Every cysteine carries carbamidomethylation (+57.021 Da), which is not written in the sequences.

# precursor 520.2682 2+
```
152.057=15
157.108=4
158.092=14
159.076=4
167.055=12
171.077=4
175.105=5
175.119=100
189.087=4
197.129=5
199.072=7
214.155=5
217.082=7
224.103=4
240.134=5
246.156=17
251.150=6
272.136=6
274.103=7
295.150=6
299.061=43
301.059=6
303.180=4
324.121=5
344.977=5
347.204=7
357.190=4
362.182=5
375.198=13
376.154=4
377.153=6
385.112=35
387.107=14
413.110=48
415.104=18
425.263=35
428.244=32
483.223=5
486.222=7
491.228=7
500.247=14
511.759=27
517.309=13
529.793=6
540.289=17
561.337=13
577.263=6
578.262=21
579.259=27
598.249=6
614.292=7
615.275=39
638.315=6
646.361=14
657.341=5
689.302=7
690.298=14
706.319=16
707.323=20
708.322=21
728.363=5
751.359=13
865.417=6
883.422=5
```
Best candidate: RDIDDIHR
Assignment confidence: 99%
Backbone bonds with an ion: 6 of 7 | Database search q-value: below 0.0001 | Neutral mass: 1038.522 Da | Residues the ladder does not order: I3-D4
Explained peaks: 175.119: y1 | 615.275: b5 | 425.263: y3 | 511.759: precursor-NH3^2 | 540.289: y4 | 500.247: b4 | 158.092: y1-NH3 | 295.150: y2-NH3 | 272.136: b2 | 598.249: b5-NH3 | 865.417: b7 | 883.422: y7 | 483.223: b4-NH3 | 728.363: b6 | 157.108: y1-H2O

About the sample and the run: The study covers Alteromonas macleodii and Ruegeria pomeroyi DSS-3. Proteolytic enzyme: trypsin. Spectra from Orbitrap Fusion.